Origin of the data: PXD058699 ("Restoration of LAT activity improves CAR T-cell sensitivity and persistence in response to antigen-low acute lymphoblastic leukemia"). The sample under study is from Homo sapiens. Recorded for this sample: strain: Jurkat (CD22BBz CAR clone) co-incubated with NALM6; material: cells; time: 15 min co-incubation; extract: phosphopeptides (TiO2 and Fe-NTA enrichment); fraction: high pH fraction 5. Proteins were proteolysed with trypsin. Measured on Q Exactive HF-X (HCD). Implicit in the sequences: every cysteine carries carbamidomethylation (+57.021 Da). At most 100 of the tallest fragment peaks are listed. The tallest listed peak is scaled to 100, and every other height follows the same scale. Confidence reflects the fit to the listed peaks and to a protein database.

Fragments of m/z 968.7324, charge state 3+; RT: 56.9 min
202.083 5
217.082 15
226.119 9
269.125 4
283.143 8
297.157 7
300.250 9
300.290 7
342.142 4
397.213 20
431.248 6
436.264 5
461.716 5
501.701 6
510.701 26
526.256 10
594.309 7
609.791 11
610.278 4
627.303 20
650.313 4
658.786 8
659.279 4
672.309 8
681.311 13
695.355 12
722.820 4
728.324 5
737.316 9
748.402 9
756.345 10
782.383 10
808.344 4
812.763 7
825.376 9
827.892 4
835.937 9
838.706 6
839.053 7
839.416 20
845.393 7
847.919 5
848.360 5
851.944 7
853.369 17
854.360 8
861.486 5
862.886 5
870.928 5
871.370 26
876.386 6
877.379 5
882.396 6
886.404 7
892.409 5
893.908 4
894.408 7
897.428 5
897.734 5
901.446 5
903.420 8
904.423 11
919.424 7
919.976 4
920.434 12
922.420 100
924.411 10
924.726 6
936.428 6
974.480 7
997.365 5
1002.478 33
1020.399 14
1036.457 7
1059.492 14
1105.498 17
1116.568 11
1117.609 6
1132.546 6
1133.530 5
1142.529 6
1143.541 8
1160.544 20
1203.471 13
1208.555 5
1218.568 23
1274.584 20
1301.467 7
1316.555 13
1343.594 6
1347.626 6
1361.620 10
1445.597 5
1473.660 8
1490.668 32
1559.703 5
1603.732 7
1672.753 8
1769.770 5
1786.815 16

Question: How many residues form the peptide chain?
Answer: It has 25 residues.

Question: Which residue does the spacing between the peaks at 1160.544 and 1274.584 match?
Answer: A difference of 114.040 is observed; it matches asparagine (N), residue mass 114.043.

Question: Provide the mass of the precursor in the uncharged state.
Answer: 2903.175 Da, from (m/z − 1.00728) × 3.

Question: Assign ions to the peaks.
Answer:
- 397.213: y3
- 526.256: y4
- 627.303: y5
- 756.345: y6
- 1020.399: y8
- 510.701: y8++
- 431.248: b4
- 594.309: b5
- 695.355: b6
- 782.383: b7
- 839.416: b8
- 1002.478: b9
- 1059.492: b10
- 1160.544: b11
- 1274.584: b12
- 1361.620: b13
- 681.311: b13++
- 1490.668: b14
- 1603.732: b15
- 610.278: y5-NH3
- 825.376: y7-H3PO4
- 922.420: y8-H3PO4
- 461.716: y8-H3PO4++
- 501.701: y8-H2O++
- 1036.457: y9-H3PO4
- 1203.471: y10-H3PO4
- 1316.555: y11-H3PO4
- 1445.597: y12-H3PO4
- 1142.529: b11-H2O
- 1343.594: b13-H2O
- 672.309: b13-H2O++
- 737.316: b14-NH3++
- 1672.753: b16-H3PO4
- 1786.815: b17-H3PO4
- 893.908: b17-H3PO4++
- 974.480: a9
- 1132.546: a11
- 202.083: int(NS)
- 217.082: int(SE)
- 269.125: int(GPN)
- 894.408: b17-H3PO4++ iso1
- 1143.541: b11-H2O iso1

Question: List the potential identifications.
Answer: R[Label:13C(6)]GPNYTSGYGTNSELS[Phospho]NPS[Phospho]ETESER[Label:13C(6)] (prob. 99%)

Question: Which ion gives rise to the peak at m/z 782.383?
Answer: The signal at m/z 782.383 corresponds to b7, namely the first 7 residues (RGPNYTS), charge 1+.

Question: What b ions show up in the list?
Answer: b4, b5, b6, b7, b8, b9, b10, b11, b12, b13, b14 and b15.

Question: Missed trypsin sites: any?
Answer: None present.